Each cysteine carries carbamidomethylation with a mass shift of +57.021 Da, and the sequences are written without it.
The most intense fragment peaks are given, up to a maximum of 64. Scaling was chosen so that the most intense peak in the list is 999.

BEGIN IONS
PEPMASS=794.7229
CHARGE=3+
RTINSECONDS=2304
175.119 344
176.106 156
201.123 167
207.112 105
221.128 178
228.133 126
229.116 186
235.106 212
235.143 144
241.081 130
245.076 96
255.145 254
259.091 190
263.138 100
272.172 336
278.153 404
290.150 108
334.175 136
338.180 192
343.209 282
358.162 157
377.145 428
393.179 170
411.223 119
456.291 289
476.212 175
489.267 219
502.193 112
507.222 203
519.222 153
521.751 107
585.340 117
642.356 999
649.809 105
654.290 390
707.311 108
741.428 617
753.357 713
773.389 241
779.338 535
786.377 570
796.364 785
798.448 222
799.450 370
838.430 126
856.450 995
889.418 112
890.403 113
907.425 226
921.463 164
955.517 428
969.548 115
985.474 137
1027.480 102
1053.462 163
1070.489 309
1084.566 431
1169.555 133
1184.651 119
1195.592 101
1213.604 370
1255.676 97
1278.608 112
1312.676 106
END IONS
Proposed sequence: (+43.01)-KHPDADSLYVEEVDVGEIAPR 99%
Modified residues: carbamylation on the N-terminus; Chemical formula: C103H160N28O37; Neutral mass: 2381.147 Da; Order taken from the database: K1-D6, S7-L8
Matched peaks: y1 +R (175.119); y2 +P (272.172); y3 +A (343.209); y4 +I (456.291); y5 +E (585.340); y6 +G (642.356); y7 +V (741.428); y8 +D (856.450); y9 +V (955.517); y10 +E (1084.566); y11 +E (1213.604); y12 +V (1312.676); y15^2 +SLY (838.430); b6 (707.311); b8 +SL (907.425); b9 +Y (1070.489); b10 +V (1169.555); b11^2 +E (649.809); y2-NH3 (255.145); y11-H2O (1195.592); b8-H2O (889.418); b8-NH3 (890.403); b9-NH3 (1053.462); SL internal (201.123); VE internal (229.116); YV-CO internal (235.143); EE-H2O internal (241.081); EE internal (259.091); YV internal (263.138); VEE internal (358.162); EIAP internal (411.223)

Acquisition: The sample under study is from Homo sapiens. Recorded for this sample: material: lung tissue; clinical group: lung squamous cell carcinoma tumor; method: label-free LC-MS/MS, Q Exactive, basic reversed-phase fractionation; fraction: bRPLC fraction 06. For digestion, trypsin was used. Frag. method: HCD.